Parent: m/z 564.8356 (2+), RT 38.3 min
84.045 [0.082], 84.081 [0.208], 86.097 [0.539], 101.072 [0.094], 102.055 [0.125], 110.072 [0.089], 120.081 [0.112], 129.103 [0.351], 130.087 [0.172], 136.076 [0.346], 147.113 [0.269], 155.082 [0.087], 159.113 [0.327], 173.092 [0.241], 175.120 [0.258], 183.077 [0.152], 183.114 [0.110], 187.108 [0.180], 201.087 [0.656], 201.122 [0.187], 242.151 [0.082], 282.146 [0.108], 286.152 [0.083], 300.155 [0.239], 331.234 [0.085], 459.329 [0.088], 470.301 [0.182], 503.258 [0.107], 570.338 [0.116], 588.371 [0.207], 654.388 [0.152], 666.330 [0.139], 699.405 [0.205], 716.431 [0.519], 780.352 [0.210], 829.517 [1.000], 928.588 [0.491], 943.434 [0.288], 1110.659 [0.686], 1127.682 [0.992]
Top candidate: EAVLQEKALK
Confidence in the match: 99%
Calculated mass: 1127.6550 Da
Matched intensity: 56%
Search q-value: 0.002
Protein's organism: Homo sapiens
Precursor neutral mass: 1127.657 Da
Order taken from the database: E1-A2, A8-L9
Labelled peaks:
y1: 147.11
y3: 331.23
y4: 459.33
y5: 588.37
y6: 716.43
y7: 829.52
y8: 928.59
b2: 201.09
b3: 300.16
y1-H2O: 129.10
y1-NH3: 130.09
y6-NH3: 699.41
b2-H2O: 183.08
b3-H2O: 282.15
a1: 102.06
a2: 173.09
int(LQ): 242.15
imm(E-H2O): 84.05
imm(K-NH3): 84.08
imm(L/I): 86.10
imm(Q): 101.07

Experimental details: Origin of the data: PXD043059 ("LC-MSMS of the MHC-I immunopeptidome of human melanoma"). The sample was sourced from Homo sapiens. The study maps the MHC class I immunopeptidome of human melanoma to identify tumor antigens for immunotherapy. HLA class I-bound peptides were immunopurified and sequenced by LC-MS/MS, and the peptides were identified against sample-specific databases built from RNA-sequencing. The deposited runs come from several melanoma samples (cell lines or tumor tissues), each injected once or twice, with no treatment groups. Conditions of this sample: extract: MHC class I immunoprecipitated peptides. The spectra come from peptides that were not subjected to protease digestion. Mass spectrometer: orbitrap.